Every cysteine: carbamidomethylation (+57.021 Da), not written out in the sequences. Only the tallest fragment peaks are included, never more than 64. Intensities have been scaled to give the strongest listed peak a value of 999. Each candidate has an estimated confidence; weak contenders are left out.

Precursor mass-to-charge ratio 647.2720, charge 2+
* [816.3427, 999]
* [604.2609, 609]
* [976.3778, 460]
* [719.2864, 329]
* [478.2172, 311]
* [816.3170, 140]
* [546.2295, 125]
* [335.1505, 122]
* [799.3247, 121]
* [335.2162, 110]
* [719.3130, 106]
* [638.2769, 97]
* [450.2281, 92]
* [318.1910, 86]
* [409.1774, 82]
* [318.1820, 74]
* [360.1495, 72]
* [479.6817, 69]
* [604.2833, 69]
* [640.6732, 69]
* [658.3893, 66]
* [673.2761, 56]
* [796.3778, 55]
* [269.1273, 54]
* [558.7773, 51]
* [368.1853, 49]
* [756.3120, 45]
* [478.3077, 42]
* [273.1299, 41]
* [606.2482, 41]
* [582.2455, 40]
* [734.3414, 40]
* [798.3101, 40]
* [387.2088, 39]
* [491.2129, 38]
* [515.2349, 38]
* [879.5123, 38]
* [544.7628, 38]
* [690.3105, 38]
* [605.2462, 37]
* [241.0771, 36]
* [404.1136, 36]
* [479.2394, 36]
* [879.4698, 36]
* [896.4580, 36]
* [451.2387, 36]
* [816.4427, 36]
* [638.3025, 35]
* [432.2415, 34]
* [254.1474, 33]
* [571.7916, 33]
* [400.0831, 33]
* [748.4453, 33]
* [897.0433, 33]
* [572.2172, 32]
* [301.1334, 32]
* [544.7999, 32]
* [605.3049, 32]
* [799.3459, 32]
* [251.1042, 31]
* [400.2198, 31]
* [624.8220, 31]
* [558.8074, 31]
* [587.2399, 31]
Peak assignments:
  335.1505 y2
  604.2609 y5
  719.2864 y6
  360.1495 y6(2+)
  816.3427 y7
  976.3778 y8
  318.1820 b3
  478.2172 b4
  690.3105 b6
  587.2399 y5-17
  799.3247 y7-17
  479.6817 y8-18(2+)
  673.2761 b6-17
  638.2769 parent-18(2+)
Putative peptide: LGFCPN(deam)GPDCR (99%)
Modifications: deamidation on N6 | Molecular formula: C53H80N16O18S2 | Calculated monoisotopic mass: 1292.5278 Da | Explained intensity: 58% | Bond coverage: 5 of 10

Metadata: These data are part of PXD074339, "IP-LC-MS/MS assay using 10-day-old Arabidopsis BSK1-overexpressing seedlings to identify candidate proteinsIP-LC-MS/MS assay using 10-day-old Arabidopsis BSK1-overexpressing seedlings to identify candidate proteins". Sample organism: Arabidopsis thaliana. The peptides result from digestion with trypsin. Instrument = timsTOF Pro; fragmentation = CID.